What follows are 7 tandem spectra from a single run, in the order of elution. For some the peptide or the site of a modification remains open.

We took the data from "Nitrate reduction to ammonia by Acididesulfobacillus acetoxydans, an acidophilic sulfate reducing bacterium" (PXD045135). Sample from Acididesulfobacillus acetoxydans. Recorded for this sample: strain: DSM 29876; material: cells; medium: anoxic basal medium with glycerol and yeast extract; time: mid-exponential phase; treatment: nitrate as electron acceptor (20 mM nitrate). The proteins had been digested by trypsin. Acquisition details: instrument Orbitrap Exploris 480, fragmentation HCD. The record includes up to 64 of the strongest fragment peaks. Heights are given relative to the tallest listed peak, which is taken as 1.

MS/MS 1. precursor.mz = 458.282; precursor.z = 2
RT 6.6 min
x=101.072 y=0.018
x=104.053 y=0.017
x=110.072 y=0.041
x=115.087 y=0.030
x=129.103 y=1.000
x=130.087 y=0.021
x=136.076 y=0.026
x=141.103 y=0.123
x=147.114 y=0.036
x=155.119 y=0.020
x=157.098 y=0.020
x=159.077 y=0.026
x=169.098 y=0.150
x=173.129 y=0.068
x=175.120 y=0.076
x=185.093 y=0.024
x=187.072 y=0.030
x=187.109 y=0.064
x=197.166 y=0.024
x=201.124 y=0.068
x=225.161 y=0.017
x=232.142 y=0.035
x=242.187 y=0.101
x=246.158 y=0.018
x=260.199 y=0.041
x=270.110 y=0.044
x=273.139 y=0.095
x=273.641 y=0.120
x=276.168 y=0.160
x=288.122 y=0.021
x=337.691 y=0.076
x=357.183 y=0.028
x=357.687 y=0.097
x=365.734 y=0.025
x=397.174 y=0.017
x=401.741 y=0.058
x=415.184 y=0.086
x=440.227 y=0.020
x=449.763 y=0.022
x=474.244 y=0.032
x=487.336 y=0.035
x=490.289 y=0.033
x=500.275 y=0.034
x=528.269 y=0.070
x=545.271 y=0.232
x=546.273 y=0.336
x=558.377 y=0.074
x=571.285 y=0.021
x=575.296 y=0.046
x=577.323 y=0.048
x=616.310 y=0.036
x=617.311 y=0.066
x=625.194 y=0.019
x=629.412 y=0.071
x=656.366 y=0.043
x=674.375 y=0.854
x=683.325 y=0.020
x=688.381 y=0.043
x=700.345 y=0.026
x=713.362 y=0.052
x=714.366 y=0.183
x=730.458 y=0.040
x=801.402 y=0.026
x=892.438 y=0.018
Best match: LKPSTELK [0.99]
Explained peaks:
x=101.072 y=0.018 = unassigned
x=104.053 y=0.017 = unassigned
x=110.072 y=0.041 = unassigned
x=115.087 y=0.030 = unassigned
x=129.103 y=1.000 = y1-H2O
x=130.087 y=0.021 = y1-NH3
x=136.076 y=0.026 = unassigned
x=141.103 y=0.123 = unassigned
x=147.114 y=0.036 = y1
x=155.119 y=0.020 = unassigned
x=157.098 y=0.020 = unassigned
x=159.077 y=0.026 = unassigned
x=169.098 y=0.150 = unassigned
x=173.129 y=0.068 = unassigned
x=175.120 y=0.076 = unassigned
x=185.093 y=0.024 = unassigned
x=187.072 y=0.030 = unassigned
x=187.109 y=0.064 = unassigned
x=197.166 y=0.024 = unassigned
x=201.124 y=0.068 = unassigned
x=225.161 y=0.017 = b2-NH3
x=232.142 y=0.035 = unassigned
x=242.187 y=0.101 = b2
x=246.158 y=0.018 = unassigned
x=260.199 y=0.041 = y2
x=270.110 y=0.044 = unassigned
x=273.139 y=0.095 = unassigned
x=273.641 y=0.120 = unassigned
x=276.168 y=0.160 = unassigned
x=288.122 y=0.021 = unassigned
x=337.691 y=0.076 = y6^2
x=357.183 y=0.028 = unassigned
x=357.687 y=0.097 = unassigned
x=365.734 y=0.025 = unassigned
x=397.174 y=0.017 = unassigned
x=401.741 y=0.058 = y7^2
x=415.184 y=0.086 = internal PSTE
x=440.227 y=0.020 = unassigned
x=449.763 y=0.022 = parent-NH3^2
x=474.244 y=0.032 = unassigned
x=487.336 y=0.035 = unassigned
x=490.289 y=0.033 = y4
x=500.275 y=0.034 = unassigned
x=528.269 y=0.070 = internal PSTEL
x=545.271 y=0.232 = unassigned
x=546.273 y=0.336 = unassigned
x=558.377 y=0.074 = unassigned
x=571.285 y=0.021 = unassigned
x=575.296 y=0.046 = unassigned
x=577.323 y=0.048 = y5
x=616.310 y=0.036 = unassigned
x=617.311 y=0.066 = unassigned
x=625.194 y=0.019 = unassigned
x=629.412 y=0.071 = unassigned
x=656.366 y=0.043 = b6
x=674.375 y=0.854 = y6
x=683.325 y=0.020 = unassigned
x=688.381 y=0.043 = unassigned
x=700.345 y=0.026 = unassigned
x=713.362 y=0.052 = unassigned
x=714.366 y=0.183 = unassigned
x=730.458 y=0.040 = unassigned
x=801.402 y=0.026 = unassigned
x=892.438 y=0.018 = unassigned

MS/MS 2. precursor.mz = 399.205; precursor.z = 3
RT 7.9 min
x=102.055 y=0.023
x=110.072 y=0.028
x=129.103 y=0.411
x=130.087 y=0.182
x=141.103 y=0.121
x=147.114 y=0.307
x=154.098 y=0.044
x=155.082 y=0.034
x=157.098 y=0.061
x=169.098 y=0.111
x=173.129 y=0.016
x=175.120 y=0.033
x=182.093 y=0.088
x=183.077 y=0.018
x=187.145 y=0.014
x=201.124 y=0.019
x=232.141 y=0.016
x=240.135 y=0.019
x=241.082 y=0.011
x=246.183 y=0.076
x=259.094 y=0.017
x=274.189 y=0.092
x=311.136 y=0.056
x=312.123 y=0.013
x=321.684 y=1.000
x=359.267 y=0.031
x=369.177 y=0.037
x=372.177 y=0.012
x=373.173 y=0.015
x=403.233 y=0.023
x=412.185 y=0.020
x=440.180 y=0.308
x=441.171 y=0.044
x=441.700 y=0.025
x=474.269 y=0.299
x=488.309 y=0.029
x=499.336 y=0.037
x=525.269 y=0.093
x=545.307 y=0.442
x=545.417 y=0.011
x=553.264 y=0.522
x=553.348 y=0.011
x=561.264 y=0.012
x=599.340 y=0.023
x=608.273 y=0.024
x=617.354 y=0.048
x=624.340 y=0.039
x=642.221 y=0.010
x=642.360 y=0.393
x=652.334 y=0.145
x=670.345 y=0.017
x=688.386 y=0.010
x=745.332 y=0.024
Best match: LTVHHFNDGR [0.90]
Explained peaks:
x=102.055 y=0.023 = unassigned
x=110.072 y=0.028 = immonium H
x=129.103 y=0.411 = unassigned
x=130.087 y=0.182 = unassigned
x=141.103 y=0.121 = unassigned
x=147.114 y=0.307 = unassigned
x=154.098 y=0.044 = unassigned
x=155.082 y=0.034 = unassigned
x=157.098 y=0.061 = unassigned
x=169.098 y=0.111 = unassigned
x=173.129 y=0.016 = unassigned
x=175.120 y=0.033 = y1
x=182.093 y=0.088 = unassigned
x=183.077 y=0.018 = unassigned
x=187.145 y=0.014 = a2
x=201.124 y=0.019 = unassigned
x=232.141 y=0.016 = y2
x=240.135 y=0.019 = unassigned
x=241.082 y=0.011 = unassigned
x=246.183 y=0.076 = unassigned
x=259.094 y=0.017 = unassigned
x=274.189 y=0.092 = unassigned
x=311.136 y=0.056 = unassigned
x=312.123 y=0.013 = unassigned
x=321.684 y=1.000 = unassigned
x=359.267 y=0.031 = unassigned
x=369.177 y=0.037 = unassigned
x=372.177 y=0.012 = unassigned
x=373.173 y=0.015 = y6^2
x=403.233 y=0.023 = unassigned
x=412.185 y=0.020 = unassigned
x=440.180 y=0.308 = unassigned
x=441.171 y=0.044 = unassigned
x=441.700 y=0.025 = y7^2
x=474.269 y=0.299 = unassigned
x=488.309 y=0.029 = unassigned
x=499.336 y=0.037 = unassigned
x=525.269 y=0.093 = unassigned
x=545.307 y=0.442 = unassigned
x=545.417 y=0.011 = unassigned
x=553.264 y=0.522 = unassigned
x=553.348 y=0.011 = unassigned
x=561.264 y=0.012 = unassigned
x=599.340 y=0.023 = unassigned
x=608.273 y=0.024 = y5
x=617.354 y=0.048 = unassigned
x=624.340 y=0.039 = unassigned
x=642.221 y=0.010 = unassigned
x=642.360 y=0.393 = unassigned
x=652.334 y=0.145 = unassigned
x=670.345 y=0.017 = unassigned
x=688.386 y=0.010 = unassigned
x=745.332 y=0.024 = y6
Probable second peptide in the scan: GVPAAEVR, 2+, precursor 399.73. Ions: 157.098 (b2), 274.189 (y2), 403.233 (y3), 474.269 (y4), 525.269 (b6), 545.307 (y5), 642.360 (y6)

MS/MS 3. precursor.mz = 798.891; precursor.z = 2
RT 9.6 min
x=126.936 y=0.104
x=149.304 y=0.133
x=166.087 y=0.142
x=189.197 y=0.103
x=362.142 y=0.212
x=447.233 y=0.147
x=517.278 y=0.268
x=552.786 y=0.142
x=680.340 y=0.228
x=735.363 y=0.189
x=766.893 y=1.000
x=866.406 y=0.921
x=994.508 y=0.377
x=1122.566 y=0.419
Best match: VM(ox)DIQKGEYPSTGR [0.90]
Explained peaks:
x=126.936 y=0.104 = unassigned
x=149.304 y=0.133 = unassigned
x=166.087 y=0.142 = unassigned
x=189.197 y=0.103 = unassigned
x=362.142 y=0.212 = b3
x=447.233 y=0.147 = unassigned
x=517.278 y=0.268 = y5
x=552.786 y=0.142 = y10-H2O^2
x=680.340 y=0.228 = y6
x=735.363 y=0.189 = unassigned
x=766.893 y=1.000 = parent-CH4SO^2
x=866.406 y=0.921 = y8
x=994.508 y=0.377 = y9
x=1122.566 y=0.419 = y10

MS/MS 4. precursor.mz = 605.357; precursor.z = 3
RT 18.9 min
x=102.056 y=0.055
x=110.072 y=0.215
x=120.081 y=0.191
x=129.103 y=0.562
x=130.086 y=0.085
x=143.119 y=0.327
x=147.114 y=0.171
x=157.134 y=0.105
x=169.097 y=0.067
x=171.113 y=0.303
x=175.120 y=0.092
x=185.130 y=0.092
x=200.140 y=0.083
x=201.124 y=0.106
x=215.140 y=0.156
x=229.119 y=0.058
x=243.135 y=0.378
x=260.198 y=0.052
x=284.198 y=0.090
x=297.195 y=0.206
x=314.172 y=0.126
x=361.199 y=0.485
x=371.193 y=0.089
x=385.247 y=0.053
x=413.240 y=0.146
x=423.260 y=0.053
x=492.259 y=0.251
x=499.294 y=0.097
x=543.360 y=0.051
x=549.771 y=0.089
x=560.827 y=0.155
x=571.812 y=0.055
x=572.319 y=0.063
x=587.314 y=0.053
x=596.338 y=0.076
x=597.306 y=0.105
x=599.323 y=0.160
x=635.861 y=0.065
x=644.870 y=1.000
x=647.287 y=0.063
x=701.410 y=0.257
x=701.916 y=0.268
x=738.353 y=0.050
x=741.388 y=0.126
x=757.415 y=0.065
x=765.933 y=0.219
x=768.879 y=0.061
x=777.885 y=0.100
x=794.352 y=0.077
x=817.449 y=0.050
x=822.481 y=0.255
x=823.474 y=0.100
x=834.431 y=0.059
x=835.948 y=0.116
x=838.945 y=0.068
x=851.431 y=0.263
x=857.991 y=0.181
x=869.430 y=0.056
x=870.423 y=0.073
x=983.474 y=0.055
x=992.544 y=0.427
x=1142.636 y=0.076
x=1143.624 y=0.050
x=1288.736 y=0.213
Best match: VAIEIPAKPENTKYLK [0.99]
Explained peaks:
x=102.056 y=0.055 = immonium E
x=110.072 y=0.215 = unassigned
x=120.081 y=0.191 = unassigned
x=129.103 y=0.562 = y1-H2O
x=130.086 y=0.085 = y1-NH3
x=143.119 y=0.327 = a2
x=147.114 y=0.171 = y1
x=157.134 y=0.105 = internal AI-CO
x=169.097 y=0.067 = internal PA
x=171.113 y=0.303 = b2
x=175.120 y=0.092 = unassigned
x=185.130 y=0.092 = internal AI
x=200.140 y=0.083 = internal AK
x=201.124 y=0.106 = unassigned
x=215.140 y=0.156 = internal IE-CO
x=229.119 y=0.058 = unassigned
x=243.135 y=0.378 = internal IE
x=260.198 y=0.052 = y2
x=284.198 y=0.090 = b3
x=297.195 y=0.206 = internal PAK
x=314.172 y=0.126 = internal AIE
x=361.199 y=0.485 = unassigned
x=371.193 y=0.089 = unassigned
x=385.247 y=0.053 = a4
x=413.240 y=0.146 = b4
x=423.260 y=0.053 = y3
x=492.259 y=0.251 = unassigned
x=499.294 y=0.097 = unassigned
x=543.360 y=0.051 = unassigned
x=549.771 y=0.089 = unassigned
x=560.827 y=0.155 = y9^2
x=571.812 y=0.055 = unassigned
x=572.319 y=0.063 = unassigned
x=587.314 y=0.053 = unassigned
x=596.338 y=0.076 = y10^2
x=597.306 y=0.105 = unassigned
x=599.323 y=0.160 = unassigned
x=635.861 y=0.065 = y11-H2O^2
x=644.870 y=1.000 = y11^2
x=647.287 y=0.063 = unassigned
x=701.410 y=0.257 = y12^2
x=701.916 y=0.268 = y12^2 M+1
x=738.353 y=0.050 = unassigned
x=741.388 y=0.126 = unassigned
x=757.415 y=0.065 = y13-NH3^2
x=765.933 y=0.219 = y13^2
x=768.879 y=0.061 = unassigned
x=777.885 y=0.100 = unassigned
x=794.352 y=0.077 = unassigned
x=817.449 y=0.050 = unassigned
x=822.481 y=0.255 = y14^2
x=823.474 y=0.100 = unassigned
x=834.431 y=0.059 = unassigned
x=835.948 y=0.116 = unassigned
x=838.945 y=0.068 = unassigned
x=851.431 y=0.263 = unassigned
x=857.991 y=0.181 = y15^2
x=869.430 y=0.056 = unassigned
x=870.423 y=0.073 = unassigned
x=983.474 y=0.055 = unassigned
x=992.544 y=0.427 = y8
x=1142.636 y=0.076 = unassigned
x=1143.624 y=0.050 = unassigned
x=1288.736 y=0.213 = y11

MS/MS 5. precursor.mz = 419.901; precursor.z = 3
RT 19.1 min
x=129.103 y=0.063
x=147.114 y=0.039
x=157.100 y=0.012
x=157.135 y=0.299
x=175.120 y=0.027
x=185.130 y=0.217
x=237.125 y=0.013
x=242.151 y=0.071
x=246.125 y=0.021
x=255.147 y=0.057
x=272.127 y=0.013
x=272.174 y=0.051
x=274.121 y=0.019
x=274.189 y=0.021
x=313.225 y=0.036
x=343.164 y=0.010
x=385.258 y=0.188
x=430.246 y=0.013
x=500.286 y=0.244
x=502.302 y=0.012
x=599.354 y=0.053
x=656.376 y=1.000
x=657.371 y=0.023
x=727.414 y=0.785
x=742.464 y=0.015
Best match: KDGENVLLDVR [0.90]
Explained peaks:
x=129.103 y=0.063 = unassigned
x=147.114 y=0.039 = unassigned
x=157.100 y=0.012 = unassigned
x=157.135 y=0.299 = unassigned
x=175.120 y=0.027 = y1
x=185.130 y=0.217 = unassigned
x=237.125 y=0.013 = unassigned
x=242.151 y=0.071 = unassigned
x=246.125 y=0.021 = unassigned
x=255.147 y=0.057 = unassigned
x=272.127 y=0.013 = unassigned
x=272.174 y=0.051 = unassigned
x=274.121 y=0.019 = unassigned
x=274.189 y=0.021 = y2
x=313.225 y=0.036 = unassigned
x=343.164 y=0.010 = unassigned
x=385.258 y=0.188 = unassigned
x=430.246 y=0.013 = unassigned
x=500.286 y=0.244 = unassigned
x=502.302 y=0.012 = y4
x=599.354 y=0.053 = unassigned
x=656.376 y=1.000 = unassigned
x=657.371 y=0.023 = unassigned
x=727.414 y=0.785 = unassigned
x=742.464 y=0.015 = unassigned

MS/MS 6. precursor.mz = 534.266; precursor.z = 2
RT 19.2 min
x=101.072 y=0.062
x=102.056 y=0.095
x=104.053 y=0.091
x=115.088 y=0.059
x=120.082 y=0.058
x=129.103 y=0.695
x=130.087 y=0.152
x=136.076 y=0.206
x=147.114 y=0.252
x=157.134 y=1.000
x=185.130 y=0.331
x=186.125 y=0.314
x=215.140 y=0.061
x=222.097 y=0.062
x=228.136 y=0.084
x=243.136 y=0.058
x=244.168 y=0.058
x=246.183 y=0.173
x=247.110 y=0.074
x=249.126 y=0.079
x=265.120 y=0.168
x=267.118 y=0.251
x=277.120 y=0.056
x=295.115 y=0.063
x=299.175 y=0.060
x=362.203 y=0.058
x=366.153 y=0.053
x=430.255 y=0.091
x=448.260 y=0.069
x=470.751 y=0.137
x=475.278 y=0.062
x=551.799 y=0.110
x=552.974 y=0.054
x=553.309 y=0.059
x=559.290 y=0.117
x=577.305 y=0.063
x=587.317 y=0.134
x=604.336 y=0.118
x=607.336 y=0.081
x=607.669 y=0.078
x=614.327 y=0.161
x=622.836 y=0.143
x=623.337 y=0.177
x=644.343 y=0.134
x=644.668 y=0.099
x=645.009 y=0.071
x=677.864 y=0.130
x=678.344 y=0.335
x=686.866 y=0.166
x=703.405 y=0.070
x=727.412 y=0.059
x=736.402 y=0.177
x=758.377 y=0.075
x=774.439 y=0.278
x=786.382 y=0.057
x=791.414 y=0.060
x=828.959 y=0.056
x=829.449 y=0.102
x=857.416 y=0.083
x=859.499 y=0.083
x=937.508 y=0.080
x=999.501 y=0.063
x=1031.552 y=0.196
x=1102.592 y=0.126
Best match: EFLGM(ox)VEAR [0.60] or none of these [0.40]
Explained peaks:
x=101.072 y=0.062 = unassigned
x=102.056 y=0.095 = a1
x=104.053 y=0.091 = immonium M
x=115.088 y=0.059 = unassigned
x=120.082 y=0.058 = immonium F
x=129.103 y=0.695 = unassigned
x=130.087 y=0.152 = unassigned
x=136.076 y=0.206 = unassigned
x=147.114 y=0.252 = unassigned
x=157.134 y=1.000 = unassigned
x=185.130 y=0.331 = unassigned
x=186.125 y=0.314 = unassigned
x=215.140 y=0.061 = unassigned
x=222.097 y=0.062 = unassigned
x=228.136 y=0.084 = unassigned
x=243.136 y=0.058 = unassigned
x=244.168 y=0.058 = unassigned
x=246.183 y=0.173 = unassigned
x=247.110 y=0.074 = unassigned
x=249.126 y=0.079 = a2
x=265.120 y=0.168 = unassigned
x=267.118 y=0.251 = unassigned
x=277.120 y=0.056 = b2
x=295.115 y=0.063 = unassigned
x=299.175 y=0.060 = unassigned
x=362.203 y=0.058 = a3
x=366.153 y=0.053 = unassigned
x=430.255 y=0.091 = unassigned
x=448.260 y=0.069 = unassigned
x=470.751 y=0.137 = unassigned
x=475.278 y=0.062 = unassigned
x=551.799 y=0.110 = unassigned
x=552.974 y=0.054 = unassigned
x=553.309 y=0.059 = unassigned
x=559.290 y=0.117 = unassigned
x=577.305 y=0.063 = unassigned
x=587.317 y=0.134 = unassigned
x=604.336 y=0.118 = unassigned
x=607.336 y=0.081 = unassigned
x=607.669 y=0.078 = unassigned
x=614.327 y=0.161 = y6-CH4SO
x=622.836 y=0.143 = unassigned
x=623.337 y=0.177 = unassigned
x=644.343 y=0.134 = unassigned
x=644.668 y=0.099 = unassigned
x=645.009 y=0.071 = unassigned
x=677.864 y=0.130 = unassigned
x=678.344 y=0.335 = unassigned
x=686.866 y=0.166 = unassigned
x=703.405 y=0.070 = unassigned
x=727.412 y=0.059 = y7-CH4SO
x=736.402 y=0.177 = unassigned
x=758.377 y=0.075 = b7-CH4SO
x=774.439 y=0.278 = unassigned
x=786.382 y=0.057 = unassigned
x=791.414 y=0.060 = y7
x=828.959 y=0.056 = unassigned
x=829.449 y=0.102 = unassigned
x=857.416 y=0.083 = unassigned
x=859.499 y=0.083 = unassigned
x=937.508 y=0.080 = unassigned
x=999.501 y=0.063 = unassigned
x=1031.552 y=0.196 = unassigned
x=1102.592 y=0.126 = unassigned

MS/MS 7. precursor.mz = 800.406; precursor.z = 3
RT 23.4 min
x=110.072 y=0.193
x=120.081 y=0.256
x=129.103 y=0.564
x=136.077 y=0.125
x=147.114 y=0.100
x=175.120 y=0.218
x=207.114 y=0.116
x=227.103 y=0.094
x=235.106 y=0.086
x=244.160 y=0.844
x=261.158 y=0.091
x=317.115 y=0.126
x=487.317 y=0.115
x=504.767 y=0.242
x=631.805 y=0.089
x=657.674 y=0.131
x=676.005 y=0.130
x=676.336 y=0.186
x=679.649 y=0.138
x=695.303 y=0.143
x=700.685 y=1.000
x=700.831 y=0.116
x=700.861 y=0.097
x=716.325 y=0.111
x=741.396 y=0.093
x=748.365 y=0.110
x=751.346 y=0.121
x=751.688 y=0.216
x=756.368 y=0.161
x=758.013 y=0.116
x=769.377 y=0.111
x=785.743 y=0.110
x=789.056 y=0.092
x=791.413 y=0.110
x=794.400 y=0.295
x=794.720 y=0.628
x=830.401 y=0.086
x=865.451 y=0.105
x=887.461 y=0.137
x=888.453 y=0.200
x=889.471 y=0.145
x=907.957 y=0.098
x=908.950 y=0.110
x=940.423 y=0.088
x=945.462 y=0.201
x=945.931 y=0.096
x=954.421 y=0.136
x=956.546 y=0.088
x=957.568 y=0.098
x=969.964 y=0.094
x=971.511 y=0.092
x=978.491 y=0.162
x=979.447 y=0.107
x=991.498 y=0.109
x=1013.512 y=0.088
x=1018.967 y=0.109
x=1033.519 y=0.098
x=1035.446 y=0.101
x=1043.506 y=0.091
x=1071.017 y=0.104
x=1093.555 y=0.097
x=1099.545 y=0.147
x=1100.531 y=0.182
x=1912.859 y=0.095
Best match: LADERGVFPNYEGSVYDGVRR [0.90]
Explained peaks:
x=110.072 y=0.193 = unassigned
x=120.081 y=0.256 = immonium F
x=129.103 y=0.564 = unassigned
x=136.077 y=0.125 = immonium Y
x=147.114 y=0.100 = unassigned
x=175.120 y=0.218 = y1
x=207.114 y=0.116 = unassigned
x=227.103 y=0.094 = unassigned
x=235.106 y=0.086 = unassigned
x=244.160 y=0.844 = y4^2
x=261.158 y=0.091 = unassigned
x=317.115 y=0.126 = unassigned
x=487.317 y=0.115 = y4
x=504.767 y=0.242 = y9^2
x=631.805 y=0.089 = b11^2
x=657.674 y=0.131 = unassigned
x=676.005 y=0.130 = unassigned
x=676.336 y=0.186 = unassigned
x=679.649 y=0.138 = unassigned
x=695.303 y=0.143 = unassigned
x=700.685 y=1.000 = y18^3
x=700.831 y=0.116 = unassigned
x=700.861 y=0.097 = unassigned
x=716.325 y=0.111 = b13-NH3^2
x=741.396 y=0.093 = b7
x=748.365 y=0.110 = y6-NH3
x=751.346 y=0.121 = unassigned
x=751.688 y=0.216 = unassigned
x=756.368 y=0.161 = y13^2
x=758.013 y=0.116 = unassigned
x=769.377 y=0.111 = unassigned
x=785.743 y=0.110 = unassigned
x=789.056 y=0.092 = unassigned
x=791.413 y=0.110 = unassigned
x=794.400 y=0.295 = parent-H2O^3
x=794.720 y=0.628 = parent-NH3^3
x=830.401 y=0.086 = unassigned
x=865.451 y=0.105 = unassigned
x=887.461 y=0.137 = unassigned
x=888.453 y=0.200 = b8
x=889.471 y=0.145 = unassigned
x=907.957 y=0.098 = y16^2
x=908.950 y=0.110 = unassigned
x=940.423 y=0.088 = unassigned
x=945.462 y=0.201 = unassigned
x=945.931 y=0.096 = unassigned
x=954.421 y=0.136 = unassigned
x=956.546 y=0.088 = unassigned
x=957.568 y=0.098 = unassigned
x=969.964 y=0.094 = unassigned
x=971.511 y=0.092 = unassigned
x=978.491 y=0.162 = unassigned
x=979.447 y=0.107 = unassigned
x=991.498 y=0.109 = y9-NH3
x=1013.512 y=0.088 = unassigned
x=1018.967 y=0.109 = unassigned
x=1033.519 y=0.098 = unassigned
x=1035.446 y=0.101 = unassigned
x=1043.506 y=0.091 = unassigned
x=1071.017 y=0.104 = unassigned
x=1093.555 y=0.097 = unassigned
x=1099.545 y=0.147 = b10
x=1100.531 y=0.182 = unassigned
x=1912.859 y=0.095 = b17